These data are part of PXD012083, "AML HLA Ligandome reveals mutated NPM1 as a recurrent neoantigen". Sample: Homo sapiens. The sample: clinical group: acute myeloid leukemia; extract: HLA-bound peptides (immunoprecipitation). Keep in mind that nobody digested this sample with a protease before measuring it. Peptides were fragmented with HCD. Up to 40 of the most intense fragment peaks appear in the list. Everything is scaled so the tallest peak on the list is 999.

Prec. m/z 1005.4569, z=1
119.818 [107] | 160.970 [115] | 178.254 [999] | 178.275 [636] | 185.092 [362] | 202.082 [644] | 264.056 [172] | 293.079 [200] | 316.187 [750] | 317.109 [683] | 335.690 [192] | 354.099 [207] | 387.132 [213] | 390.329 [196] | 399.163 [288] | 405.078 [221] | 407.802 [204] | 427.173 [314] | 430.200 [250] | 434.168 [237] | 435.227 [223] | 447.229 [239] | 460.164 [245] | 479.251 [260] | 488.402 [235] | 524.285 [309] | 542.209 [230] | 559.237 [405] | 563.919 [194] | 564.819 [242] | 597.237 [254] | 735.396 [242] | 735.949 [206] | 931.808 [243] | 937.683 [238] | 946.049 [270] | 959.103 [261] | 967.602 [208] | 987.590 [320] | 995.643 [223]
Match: NSDLEMPSL
Reliability: almost certain, 99%
Molecular formula: C41H68N10O17S
Theoretical neutral mass: 1004.4485 Da
Precursor mass error: +1.2 ppm
Share of listed intensity explained: 25%
Cleavages seen: 4 of 8
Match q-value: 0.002
Protein: Transcriptional activator Myb (MYB, P10242)
Taxon: Homo sapiens
Precursor neutral mass: 1004.450 Da
Interpreted peaks:
b2+ 202.082
y3+ 316.187
b3+ 317.109
y4+ 447.229
b5-NH3+ 542.209
b5+ 559.237